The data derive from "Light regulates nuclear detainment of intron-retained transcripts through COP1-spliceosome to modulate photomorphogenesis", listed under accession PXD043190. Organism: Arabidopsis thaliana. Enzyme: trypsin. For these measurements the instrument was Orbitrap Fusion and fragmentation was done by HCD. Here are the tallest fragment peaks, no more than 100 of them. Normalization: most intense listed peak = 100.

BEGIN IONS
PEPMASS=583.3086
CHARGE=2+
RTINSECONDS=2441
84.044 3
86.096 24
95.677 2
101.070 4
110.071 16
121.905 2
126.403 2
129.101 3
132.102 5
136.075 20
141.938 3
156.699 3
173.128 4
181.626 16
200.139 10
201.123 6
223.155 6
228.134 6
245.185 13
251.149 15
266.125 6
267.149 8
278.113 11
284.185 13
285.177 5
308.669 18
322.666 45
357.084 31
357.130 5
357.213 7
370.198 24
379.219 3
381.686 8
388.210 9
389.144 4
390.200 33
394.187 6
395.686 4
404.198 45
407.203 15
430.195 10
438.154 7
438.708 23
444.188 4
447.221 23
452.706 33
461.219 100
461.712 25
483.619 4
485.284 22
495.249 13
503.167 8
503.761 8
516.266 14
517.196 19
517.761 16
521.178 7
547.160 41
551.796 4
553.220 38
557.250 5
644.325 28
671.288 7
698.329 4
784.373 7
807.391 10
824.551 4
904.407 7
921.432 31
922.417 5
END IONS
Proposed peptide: HLHQQYNLL
Probability: 99%
Could also be: none
Elemental formula: C53H80N16O14; Mass error: -1.2 ppm; Precursor neutral mass: 1164.603 Da; Termini: one end was not made by the enzyme; Order not fixed by the main ion series: H1-L2
Labelled peaks: 84.04 = imm(Q-NH3), 86.10 = imm(L/I), 101.07 = imm(Q), 110.07 = imm(H), 132.10 = y1, 136.08 = imm(Y), 200.14 = int(NL-CO), 223.16 = a2, 228.13 = int(NL), 245.19 = y2, 251.15 = b2, 266.13 = int(HQ), 278.11 = int(YN), 322.67 = b5^2, 370.20 = b3-H2O, 388.21 = b3, 395.69 = b6-NH3^2, 404.20 = b6^2, 452.71 = b7-NH3^2, 461.22 = b7^2, 516.27 = b4, 517.76 = b8^2, 644.33 = b5, 807.39 = b6, 904.41 = b7-NH3, 921.43 = b7